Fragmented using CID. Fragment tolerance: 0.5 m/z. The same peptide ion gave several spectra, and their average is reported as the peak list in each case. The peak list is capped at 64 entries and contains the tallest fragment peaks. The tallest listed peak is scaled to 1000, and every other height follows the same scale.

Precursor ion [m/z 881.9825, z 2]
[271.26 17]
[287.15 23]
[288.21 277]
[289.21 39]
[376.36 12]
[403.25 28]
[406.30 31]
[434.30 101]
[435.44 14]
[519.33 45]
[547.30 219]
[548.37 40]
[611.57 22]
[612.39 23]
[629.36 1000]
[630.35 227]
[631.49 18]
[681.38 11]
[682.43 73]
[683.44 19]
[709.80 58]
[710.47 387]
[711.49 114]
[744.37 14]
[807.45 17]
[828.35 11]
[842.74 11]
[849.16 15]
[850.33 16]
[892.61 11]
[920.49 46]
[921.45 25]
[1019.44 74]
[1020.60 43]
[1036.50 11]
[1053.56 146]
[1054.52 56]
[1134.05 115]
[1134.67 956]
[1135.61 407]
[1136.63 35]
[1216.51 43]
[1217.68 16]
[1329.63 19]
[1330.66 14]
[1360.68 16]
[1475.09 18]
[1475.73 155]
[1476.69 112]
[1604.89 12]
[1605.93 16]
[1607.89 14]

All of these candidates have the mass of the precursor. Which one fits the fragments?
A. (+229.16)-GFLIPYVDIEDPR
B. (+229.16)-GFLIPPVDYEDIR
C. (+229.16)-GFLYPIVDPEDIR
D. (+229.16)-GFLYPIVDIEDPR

The answer is C, (+229.16)-GFLYPIVDPEDIR.

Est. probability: 99%
Annotated peaks:
y_5+: 629.36
b_8+: 1134.67
b_8+ isotope: 1135.61
b_4+: 710.47
y_2+: 288.21
y_5+ isotope: 630.35
b_3+: 547.30
b_11+: 1475.73
y_9+: 1053.56
b_4+ isotope: 711.49
b_2+: 434.30
a_4+: 682.43
y_9+ isotope: 1054.52
b_6+: 920.49
a_3+: 519.33
y_10+: 1216.51
b_3+ isotope: 548.37
a_2+: 406.30
y_3+: 403.25
b_6+ isotope: 921.45
b_1+: 287.15
y_5-NH3+: 612.39
b_5+: 807.45
y_10+ isotope: 1217.68
b_10+: 1360.68
b_2+ isotope: 435.44